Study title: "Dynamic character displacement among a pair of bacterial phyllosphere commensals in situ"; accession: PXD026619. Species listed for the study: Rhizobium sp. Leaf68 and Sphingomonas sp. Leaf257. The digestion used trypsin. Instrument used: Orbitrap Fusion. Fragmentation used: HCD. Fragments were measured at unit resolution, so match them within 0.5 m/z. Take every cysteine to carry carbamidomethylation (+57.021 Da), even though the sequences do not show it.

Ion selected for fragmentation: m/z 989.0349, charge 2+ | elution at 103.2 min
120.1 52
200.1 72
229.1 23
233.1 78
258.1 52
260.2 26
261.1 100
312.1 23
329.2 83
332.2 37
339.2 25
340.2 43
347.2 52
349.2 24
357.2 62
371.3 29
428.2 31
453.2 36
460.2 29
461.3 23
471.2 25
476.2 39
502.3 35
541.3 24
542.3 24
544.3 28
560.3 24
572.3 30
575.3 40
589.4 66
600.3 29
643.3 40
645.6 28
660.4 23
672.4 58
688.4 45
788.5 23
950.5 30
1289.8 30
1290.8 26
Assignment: LFAQEVPEIYDGIIEIK
Chance of being right: 99%
Chemical formula: C93H145N19O28
Intensity explained: 49%
Neutral mass: 1976.055 Da
Order taken from the database: L1-F2, P7-I9, Y10-D11, G12-I13, I14-E15, I16-K17
Ion assignments:
261.1  b2
233.1  a2
589.4  b5
672.4  y6
120.1  immonium F
688.4  b6
476.2  y8^2
332.2  b3
502.3  y4
1289.8  y11
572.3  b5-17
950.5  y8
371.3  y3-18
460.2  b4
645.6  y11^2
260.2  y2
1290.8  y11 13C
660.4  a6